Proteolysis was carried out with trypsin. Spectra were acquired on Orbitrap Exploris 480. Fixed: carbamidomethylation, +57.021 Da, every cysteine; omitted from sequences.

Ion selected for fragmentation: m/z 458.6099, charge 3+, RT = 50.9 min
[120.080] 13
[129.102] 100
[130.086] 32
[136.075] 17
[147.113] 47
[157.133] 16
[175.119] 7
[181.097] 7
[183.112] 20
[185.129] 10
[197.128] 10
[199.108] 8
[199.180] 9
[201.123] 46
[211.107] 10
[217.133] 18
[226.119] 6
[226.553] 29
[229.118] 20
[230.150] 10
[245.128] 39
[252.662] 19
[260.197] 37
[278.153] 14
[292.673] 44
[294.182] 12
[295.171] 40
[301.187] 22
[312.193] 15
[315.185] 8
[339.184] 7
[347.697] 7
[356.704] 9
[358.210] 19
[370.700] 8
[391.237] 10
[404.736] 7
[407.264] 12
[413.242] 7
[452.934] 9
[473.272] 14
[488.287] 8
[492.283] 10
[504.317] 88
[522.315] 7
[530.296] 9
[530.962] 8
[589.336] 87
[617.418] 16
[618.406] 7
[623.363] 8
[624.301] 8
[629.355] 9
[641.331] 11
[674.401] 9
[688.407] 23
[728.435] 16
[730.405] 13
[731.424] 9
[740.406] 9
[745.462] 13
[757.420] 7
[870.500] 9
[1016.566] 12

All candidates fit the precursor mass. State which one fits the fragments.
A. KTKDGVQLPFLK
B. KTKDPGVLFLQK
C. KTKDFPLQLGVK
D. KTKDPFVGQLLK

A, namely KTKDGVQLPFLK. Matched b and y fragment ions: 14 for A, 5 for B, 5 for C and 6 for D.

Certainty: 0.99
Peak assignments:
  120.08 F immonium
  129.10 y1-H2O
  130.09 y1-NH3
  147.11 y1
  230.15 b2
  252.66 y4++
  260.20 y2
  315.19 b6++
  358.21 int. LPF
  370.70 b7-NH3++
  407.26 y3
  452.93 prec-NH3+++
  473.27 b4
  504.32 y4
  530.30 b5
  623.36 y11++
  629.36 b6
  728.44 y6-NH3
  745.46 y6
  757.42 b7
  870.50 b8